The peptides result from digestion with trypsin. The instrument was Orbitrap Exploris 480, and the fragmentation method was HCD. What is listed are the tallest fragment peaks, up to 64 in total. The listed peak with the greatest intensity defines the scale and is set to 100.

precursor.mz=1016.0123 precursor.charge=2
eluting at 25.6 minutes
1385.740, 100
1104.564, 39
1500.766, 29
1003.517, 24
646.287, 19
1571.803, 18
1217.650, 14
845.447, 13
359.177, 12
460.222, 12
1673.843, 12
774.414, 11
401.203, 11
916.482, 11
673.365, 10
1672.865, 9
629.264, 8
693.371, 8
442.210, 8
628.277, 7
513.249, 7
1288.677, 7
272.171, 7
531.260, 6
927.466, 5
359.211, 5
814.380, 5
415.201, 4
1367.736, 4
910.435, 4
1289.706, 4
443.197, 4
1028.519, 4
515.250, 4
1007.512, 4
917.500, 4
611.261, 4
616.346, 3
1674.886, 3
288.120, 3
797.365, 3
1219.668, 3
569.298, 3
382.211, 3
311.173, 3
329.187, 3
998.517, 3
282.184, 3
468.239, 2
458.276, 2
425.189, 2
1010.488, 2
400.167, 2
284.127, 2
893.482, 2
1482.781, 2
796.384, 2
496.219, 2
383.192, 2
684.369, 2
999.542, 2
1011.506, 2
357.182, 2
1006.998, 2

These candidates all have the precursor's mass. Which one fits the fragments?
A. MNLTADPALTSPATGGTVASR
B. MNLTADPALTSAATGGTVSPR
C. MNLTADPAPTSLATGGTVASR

Choose B, MNLTADPALTSAATGGTVSPR.

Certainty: 0.99
Interpreted peaks: 272.171 y2 | 282.184 internal PAL | 284.127 internal ADP | 288.120 internal TAD | 359.177 b3 | 401.203 internal LTAD | 442.210 b4-H2O | 443.197 b4-NH3 | 458.276 y4 | 460.222 b4 | 513.249 b5-H2O | 531.260 b5 | 616.346 y6 | 628.277 b6-H2O | 629.264 b6-NH3 | 646.287 b6 | 673.365 y7 | 684.369 y15-H2O(2+) | 693.371 y15(2+) | 774.414 y8 | 797.365 b8-NH3 | 814.380 b8 | 845.447 y9 | 893.482 y19(2+) | 910.435 b9-NH3 | 916.482 y10 | 927.466 b9 | 1003.517 y11 | 1006.998 prec-H2O(2+) | 1007.512 prec-NH3(2+) | 1010.488 b10-H2O | 1028.519 b10 | 1104.564 y12 | 1217.650 y13 | 1288.677 y14 | 1367.736 y15-H2O | 1385.740 y15 | 1482.781 y16-H2O | 1500.766 y16 | 1571.803 y17 | 1672.865 y18